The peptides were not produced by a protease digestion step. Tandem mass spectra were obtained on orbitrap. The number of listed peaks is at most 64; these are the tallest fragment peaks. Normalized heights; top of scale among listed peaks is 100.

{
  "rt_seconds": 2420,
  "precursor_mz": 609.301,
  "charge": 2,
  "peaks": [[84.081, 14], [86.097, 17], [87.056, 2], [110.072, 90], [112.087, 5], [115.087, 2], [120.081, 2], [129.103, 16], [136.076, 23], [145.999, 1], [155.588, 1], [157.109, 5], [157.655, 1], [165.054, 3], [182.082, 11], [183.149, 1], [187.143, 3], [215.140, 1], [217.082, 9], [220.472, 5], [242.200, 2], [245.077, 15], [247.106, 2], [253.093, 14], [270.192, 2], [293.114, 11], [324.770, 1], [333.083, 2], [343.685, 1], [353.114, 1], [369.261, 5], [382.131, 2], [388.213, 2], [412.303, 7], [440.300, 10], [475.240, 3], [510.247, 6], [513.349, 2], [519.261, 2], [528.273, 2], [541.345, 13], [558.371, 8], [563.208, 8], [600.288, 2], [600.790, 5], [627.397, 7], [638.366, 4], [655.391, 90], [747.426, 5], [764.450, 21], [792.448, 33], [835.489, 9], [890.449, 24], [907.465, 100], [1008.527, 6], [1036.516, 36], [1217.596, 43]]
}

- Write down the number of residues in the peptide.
  Its length is 10 residues.

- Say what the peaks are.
  86.097: imm. L/I, 87.056: imm. N, 110.072: imm. H, 112.087: imm. R-NH3, 136.076: imm. Y, 182.082: y1, 187.143: int(IT-CO), 215.140: int(IT), 217.082: int(DE-CO), 242.200: a2, 245.077: int(DE), 253.093: int(HD), 270.192: b2, 293.114: y2-H2O, 388.213: b7-NH3++, 412.303: a4, 440.300: b4, 510.247: b9-NH3++, 513.349: a5, 541.345: b5, 563.208: y4, 600.288: precursor-H2O++, 600.790: precursor-NH3++, 627.397: a6, 638.366: b6-NH3, 655.391: b6, 764.450: a7, 792.448: b7, 890.449: b8-NH3, 907.465: b8, 1008.527: a9, 1036.516: b9, 1217.596: precursor

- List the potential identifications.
  RIGITNHDEY [0.99]

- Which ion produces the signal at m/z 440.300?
  The identity of the m/z 440.300 peak is b4: the first 4 residues (RIGI), charge 1+.

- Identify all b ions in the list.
  b2, b4, b5, b6, b7, b8 and b9.